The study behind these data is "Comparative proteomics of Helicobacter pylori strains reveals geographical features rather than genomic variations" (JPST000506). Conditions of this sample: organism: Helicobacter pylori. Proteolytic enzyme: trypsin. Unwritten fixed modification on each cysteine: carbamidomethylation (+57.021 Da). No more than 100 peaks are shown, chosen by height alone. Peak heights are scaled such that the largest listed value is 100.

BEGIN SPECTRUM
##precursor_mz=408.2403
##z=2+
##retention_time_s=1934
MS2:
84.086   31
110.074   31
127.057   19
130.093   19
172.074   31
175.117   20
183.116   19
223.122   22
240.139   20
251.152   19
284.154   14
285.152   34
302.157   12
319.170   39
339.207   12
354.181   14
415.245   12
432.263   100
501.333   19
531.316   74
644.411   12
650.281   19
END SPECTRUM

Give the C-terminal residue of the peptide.
R, that is, arginine.

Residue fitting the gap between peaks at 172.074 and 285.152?
Gap of 113.078 observed, consistent with residue mass 113.084 for leucine or isoleucine (L/I).

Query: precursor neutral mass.
814.466 Da, from (m/z − 1.00728) × 2.

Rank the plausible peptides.
GNLVIGSR (almost certain)

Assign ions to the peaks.
y(4)+ at 432.263; y(5)+ at 531.316; y(3)+ at 319.170; b(3)+ at 285.152; b(2)+ at 172.074; y(1)+ at 175.117; y(6)+ at 644.411

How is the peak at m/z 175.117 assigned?
Ion: y(1)+. m/z: 175.117. Corresponds to the last residue (R), charge 1+.